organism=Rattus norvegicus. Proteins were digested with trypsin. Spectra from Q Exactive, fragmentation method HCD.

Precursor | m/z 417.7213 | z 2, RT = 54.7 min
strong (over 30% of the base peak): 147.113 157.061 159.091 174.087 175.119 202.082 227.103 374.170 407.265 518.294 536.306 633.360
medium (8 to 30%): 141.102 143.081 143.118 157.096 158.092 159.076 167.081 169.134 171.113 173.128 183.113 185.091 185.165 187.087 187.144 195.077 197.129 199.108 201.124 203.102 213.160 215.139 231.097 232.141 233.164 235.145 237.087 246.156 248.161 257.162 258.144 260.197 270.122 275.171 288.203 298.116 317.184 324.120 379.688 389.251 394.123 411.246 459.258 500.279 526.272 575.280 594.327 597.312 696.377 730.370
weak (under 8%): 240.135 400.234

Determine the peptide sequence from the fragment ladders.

The precursor sits at m/z 417.7213 with charge 2+, so the neutral mass is 833.428 Da.

Here is the y series, read from the C-terminus and starting from water plus a proton (19.018):
y1 147.113: +128.095 = K
y2 260.197: +113.084 = L/I
y3 407.265: +147.068 = F
y4 536.306: +129.041 = E
y5 633.360: +97.054 = P
Taking the last y ion from MH+ leaves 201.08 = a gap that may be N + S (this step gives no order)

Putting the steps together: <gap 201.08>PEFLK. This is not a full sequence. Read L as L or I.

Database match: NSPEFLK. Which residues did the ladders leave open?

NS accounts for the 201.08 gap (calc. 201.075).
Total: 833.428 Da calculated, 833.428 Da from the precursor.

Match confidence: firm
Explained peaks:
ion	m/z
y1	147.113
a2	174.087
b2	202.082
y2	260.197
y5^2	317.184
int PEF	374.170
y3-H2O	389.251
y3	407.265
y4-H2O	518.294
y4	536.306
y5	633.360